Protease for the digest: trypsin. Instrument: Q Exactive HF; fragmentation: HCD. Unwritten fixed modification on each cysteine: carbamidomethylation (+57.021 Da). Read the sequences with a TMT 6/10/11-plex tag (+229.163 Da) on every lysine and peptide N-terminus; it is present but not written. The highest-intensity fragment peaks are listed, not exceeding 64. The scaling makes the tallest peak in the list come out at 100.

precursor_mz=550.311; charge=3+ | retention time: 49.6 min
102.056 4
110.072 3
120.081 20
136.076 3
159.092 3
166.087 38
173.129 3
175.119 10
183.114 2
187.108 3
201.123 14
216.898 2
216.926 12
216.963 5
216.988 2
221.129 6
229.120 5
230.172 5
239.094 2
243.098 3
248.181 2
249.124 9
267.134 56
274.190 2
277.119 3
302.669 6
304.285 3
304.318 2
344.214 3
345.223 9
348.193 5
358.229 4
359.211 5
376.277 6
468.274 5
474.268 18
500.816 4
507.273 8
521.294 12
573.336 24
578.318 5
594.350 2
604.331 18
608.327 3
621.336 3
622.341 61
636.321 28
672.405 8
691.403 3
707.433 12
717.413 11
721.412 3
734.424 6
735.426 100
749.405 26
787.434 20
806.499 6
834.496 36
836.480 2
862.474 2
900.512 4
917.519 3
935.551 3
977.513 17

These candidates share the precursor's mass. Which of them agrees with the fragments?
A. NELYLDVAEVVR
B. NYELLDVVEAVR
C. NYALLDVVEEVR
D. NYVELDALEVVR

B, namely NYELLDVVEAVR. The b and y ion matches total 10 for A, 13 for B, 6 for C and 4 for D.

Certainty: 0.99
Fragment matches:
m/z 636.321: b(3)
m/z 749.405: b(4)
m/z 573.336: y(5)
m/z 787.434: y(7)
m/z 474.268: y(4)
m/z 977.513: b(6)
m/z 175.119: y(1)
m/z 345.223: y(3)
m/z 672.405: y(6)
m/z 507.273: b(2)
m/z 230.172: cleaved tag
m/z 102.056: immonium E
m/z 900.512: y(8)
m/z 721.412: a(4)
m/z 344.214: b(1)
m/z 608.327: a(3)
m/z 136.076: immonium Y
m/z 274.190: y(2)